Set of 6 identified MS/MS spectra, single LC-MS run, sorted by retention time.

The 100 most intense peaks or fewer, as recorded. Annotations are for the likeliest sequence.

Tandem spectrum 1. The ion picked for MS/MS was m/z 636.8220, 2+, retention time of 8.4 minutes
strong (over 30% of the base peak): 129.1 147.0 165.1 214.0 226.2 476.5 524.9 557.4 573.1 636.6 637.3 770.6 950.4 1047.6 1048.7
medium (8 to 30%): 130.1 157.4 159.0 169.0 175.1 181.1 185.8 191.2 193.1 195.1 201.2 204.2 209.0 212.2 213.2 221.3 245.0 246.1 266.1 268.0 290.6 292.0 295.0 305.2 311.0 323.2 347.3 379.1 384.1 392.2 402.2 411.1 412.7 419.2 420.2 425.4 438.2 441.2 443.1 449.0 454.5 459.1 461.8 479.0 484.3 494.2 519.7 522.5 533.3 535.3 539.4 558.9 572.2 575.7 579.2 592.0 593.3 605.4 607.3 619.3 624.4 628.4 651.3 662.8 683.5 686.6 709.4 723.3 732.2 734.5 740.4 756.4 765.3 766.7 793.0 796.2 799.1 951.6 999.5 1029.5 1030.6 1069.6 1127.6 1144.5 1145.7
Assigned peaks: 147.0 y1, 476.5 y4, 605.4 y5, 734.5 y6, 425.4 y7++, 950.4 y8, 1047.6 y9, 1144.5 y10, 573.1 y10++, 226.2 b2, 323.2 b3, 539.4 b5, 129.1 y1-H2O, 305.2 b3-H2O, 651.3 b6-NH3, 951.6 y8 13C, 1048.7 y9 13C
Best candidate: KPPTDEESLEK, probability 99%
Modifications: none | Elemental formula: C54H89N13O22 | Calculated mass: 1271.6245 Da | Explained intensity: 29%

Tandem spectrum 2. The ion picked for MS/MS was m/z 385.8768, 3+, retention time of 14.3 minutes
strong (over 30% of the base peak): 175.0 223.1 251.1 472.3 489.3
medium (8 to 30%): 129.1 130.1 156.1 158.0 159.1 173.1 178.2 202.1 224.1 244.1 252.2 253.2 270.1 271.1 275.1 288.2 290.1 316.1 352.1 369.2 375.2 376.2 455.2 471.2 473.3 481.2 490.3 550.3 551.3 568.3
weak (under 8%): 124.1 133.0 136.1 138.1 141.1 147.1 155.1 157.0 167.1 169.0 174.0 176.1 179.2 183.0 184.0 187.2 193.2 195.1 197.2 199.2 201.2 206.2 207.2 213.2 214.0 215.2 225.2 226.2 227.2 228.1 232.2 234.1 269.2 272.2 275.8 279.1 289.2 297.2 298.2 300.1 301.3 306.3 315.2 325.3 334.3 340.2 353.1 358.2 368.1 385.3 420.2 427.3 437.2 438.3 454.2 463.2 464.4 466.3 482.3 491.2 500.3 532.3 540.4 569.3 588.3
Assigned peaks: 175.0 y1, 288.2 y2, 375.2 y3, 489.3 y4, 588.3 y5, 251.1 b2, 352.1 b3, 481.2 b4, 568.3 b5, 472.3 y4-NH3, 223.1 a2, 353.1 b3 13C, 376.2 y3 13C, 473.3 y4-NH3 13C, 482.3 b4 13C, 490.3 y4 13C, 569.3 b5 13C
Best candidate: HITESVNSIR, probability 99%
Modifications: none | Elemental formula: C48H82N16O17 | Calculated mass: 1154.6044 Da | Explained intensity: 47%

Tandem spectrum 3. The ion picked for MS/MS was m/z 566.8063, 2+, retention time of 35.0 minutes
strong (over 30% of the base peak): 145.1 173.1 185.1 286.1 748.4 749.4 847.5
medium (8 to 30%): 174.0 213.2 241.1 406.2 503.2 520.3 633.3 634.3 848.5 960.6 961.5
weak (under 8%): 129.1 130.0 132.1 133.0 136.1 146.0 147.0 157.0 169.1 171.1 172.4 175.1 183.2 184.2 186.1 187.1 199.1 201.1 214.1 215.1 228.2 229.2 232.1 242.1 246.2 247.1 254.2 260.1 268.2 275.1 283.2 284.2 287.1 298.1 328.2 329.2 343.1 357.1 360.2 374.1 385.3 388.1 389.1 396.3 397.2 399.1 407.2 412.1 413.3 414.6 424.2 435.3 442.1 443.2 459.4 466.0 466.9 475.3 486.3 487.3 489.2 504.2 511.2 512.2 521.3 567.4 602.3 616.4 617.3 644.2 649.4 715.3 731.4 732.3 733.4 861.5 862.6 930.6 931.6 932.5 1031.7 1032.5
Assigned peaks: 147.0 y1, 246.2 y2, 406.2 y3, 520.3 y4, 633.3 y5, 748.4 y6, 847.5 y7, 960.6 y8, 1031.7 y9, 173.1 b2, 286.1 b3, 385.3 b4, 129.1 y1-H2O, 228.2 y2-H2O, 229.2 y2-NH3, 503.2 y4-NH3, 731.4 y6-NH3, 268.2 b3-H2O, 145.1 a2, 407.2 y3 13C, 504.2 y4-NH3 13C, 521.3 y4 13C, 634.3 y5 13C, 749.4 y6 13C, 848.5 y7 13C, 961.5 y8 13C, 1032.5 y9 13C
Best candidate: TALVDINC[Carbamidomethyl]VK, probability 99%
Modifications: carbamidomethylation on C8 | Elemental formula: C48H85N13O16S | Calculated mass: 1131.5958 Da | Explained intensity: 65% | Protein: long-chain-fatty-acid--CoA ligase (ACSL4, A0A0B8RW50) | Protein's organism: Sus scrofa

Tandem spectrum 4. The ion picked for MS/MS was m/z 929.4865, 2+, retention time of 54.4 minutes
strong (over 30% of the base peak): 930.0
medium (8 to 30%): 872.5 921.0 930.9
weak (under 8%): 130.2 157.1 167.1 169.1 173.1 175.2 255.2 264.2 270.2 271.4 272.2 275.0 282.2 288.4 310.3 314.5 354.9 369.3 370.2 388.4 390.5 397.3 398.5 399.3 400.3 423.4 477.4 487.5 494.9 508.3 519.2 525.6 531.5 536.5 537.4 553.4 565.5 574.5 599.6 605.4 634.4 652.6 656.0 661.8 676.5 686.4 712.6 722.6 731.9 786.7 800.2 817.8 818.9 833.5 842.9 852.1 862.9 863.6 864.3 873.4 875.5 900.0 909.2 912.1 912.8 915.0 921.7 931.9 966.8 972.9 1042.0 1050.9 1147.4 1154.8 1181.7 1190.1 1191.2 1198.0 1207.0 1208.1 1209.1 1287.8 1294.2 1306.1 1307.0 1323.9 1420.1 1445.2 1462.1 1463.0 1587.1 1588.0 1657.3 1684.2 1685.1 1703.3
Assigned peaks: 175.2 y1, 288.4 y2, 661.8 y5, 1050.9 y8, 1306.1 y11, 1587.1 y14, 272.2 b2, 553.4 b5, 599.6 b11++, 656.0 b12++, 712.6 b13++, 1684.2 b15, 531.5 y4-NH3, 536.5 b5-NH3, 388.4 a4, 525.6 a5, 1307.0 y11 13C, 1588.0 y14 13C, 1685.1 b15 13C
Best candidate: RDSGHPASPYEIIFLR, probability 99%
Modifications: none | Elemental formula: C84H128N24O24 | Calculated mass: 1856.9533 Da | Explained intensity: 11%

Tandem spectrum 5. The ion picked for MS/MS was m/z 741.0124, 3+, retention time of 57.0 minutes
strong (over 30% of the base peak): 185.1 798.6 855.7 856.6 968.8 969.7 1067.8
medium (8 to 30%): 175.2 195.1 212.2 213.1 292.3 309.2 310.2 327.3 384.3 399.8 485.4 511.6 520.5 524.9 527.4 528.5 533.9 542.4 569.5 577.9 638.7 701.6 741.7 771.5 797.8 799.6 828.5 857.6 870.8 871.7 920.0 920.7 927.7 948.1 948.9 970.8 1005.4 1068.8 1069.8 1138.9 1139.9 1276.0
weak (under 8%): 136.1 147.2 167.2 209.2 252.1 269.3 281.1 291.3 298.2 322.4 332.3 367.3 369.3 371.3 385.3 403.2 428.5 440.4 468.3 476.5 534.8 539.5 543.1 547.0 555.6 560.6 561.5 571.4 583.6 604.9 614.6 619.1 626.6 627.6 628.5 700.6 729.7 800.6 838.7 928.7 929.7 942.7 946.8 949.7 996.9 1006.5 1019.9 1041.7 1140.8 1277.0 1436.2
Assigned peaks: 175.2 y1, 322.4 y2, 485.4 y3, 614.6 y4, 701.6 y5, 798.6 y6, 399.8 y6++, 855.7 y7, 428.5 y7++, 968.8 y8, 1067.8 y9, 1138.9 y10, 1276.0 y11, 638.7 y11++, 797.8 y14++, 948.1 y17++, 1005.4 y18++, 213.1 b2, 327.3 b3, 384.3 b4, 542.4 b10++, 577.9 b11++, 309.2 b3-H2O, 367.3 b4-NH3, 185.1 a2, 385.3 b4 13C, 799.6 y6 13C, 856.6 y7 13C, 969.7 y8 13C, 1068.8 y9 13C, 1139.9 y10 13C, 1277.0 y11 13C
Best candidate: DPNGPFSAC[Carbamidomethyl]HAVLGPSEYFR, probability 99%
Modifications: carbamidomethylation on C9 | Elemental formula: C99H141N27O30S | Calculated mass: 2220.0058 Da | Explained intensity: 57%

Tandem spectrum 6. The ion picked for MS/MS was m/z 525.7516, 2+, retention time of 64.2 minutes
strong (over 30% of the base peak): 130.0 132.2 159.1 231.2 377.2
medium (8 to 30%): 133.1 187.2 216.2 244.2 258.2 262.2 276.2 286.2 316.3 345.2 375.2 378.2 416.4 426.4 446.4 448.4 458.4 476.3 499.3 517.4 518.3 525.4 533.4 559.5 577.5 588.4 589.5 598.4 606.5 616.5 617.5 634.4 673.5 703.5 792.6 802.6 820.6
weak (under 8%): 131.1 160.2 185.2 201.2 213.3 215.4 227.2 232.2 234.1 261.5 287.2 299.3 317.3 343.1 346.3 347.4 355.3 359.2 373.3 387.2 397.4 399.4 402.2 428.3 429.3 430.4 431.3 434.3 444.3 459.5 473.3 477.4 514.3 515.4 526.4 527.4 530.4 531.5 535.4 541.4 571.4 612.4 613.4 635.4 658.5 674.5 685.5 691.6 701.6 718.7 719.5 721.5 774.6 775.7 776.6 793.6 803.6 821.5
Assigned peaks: 132.2 y1, 231.2 y2, 262.2 b2, 377.2 b3, 476.3 b4, 634.4 b6, 213.3 y2-H2O, 399.4 y3-H2O, 244.2 b2-H2O, 359.2 b3-H2O, 234.1 a2, 159.1 immonium W, 378.2 b3 13C, 477.4 b4 13C, 635.4 b6 13C
Best candidate: TC[Carbamidomethyl]DVTGWVL, probability 99%
Modifications: carbamidomethylation on C2 | Elemental formula: C46H71N11O15S | Calculated mass: 1049.4852 Da | Explained intensity: 34%

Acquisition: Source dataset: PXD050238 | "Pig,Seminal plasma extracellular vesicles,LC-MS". Sample species: Sus scrofa domesticus. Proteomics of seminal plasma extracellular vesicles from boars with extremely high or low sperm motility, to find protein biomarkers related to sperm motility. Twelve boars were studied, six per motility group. Recorded for this sample: strain: Yorkshire; material: seminal plasma extracellular vesicles; extract: ultracentrifugation-isolated vesicles, urea lysis, FASP trypsin digest. Digest: trypsin. The measurements used Orbitrap Fusion as the mass spectrometer and HCD for fragmentation. The fragment scans are low resolution (about ±0.5 m/z).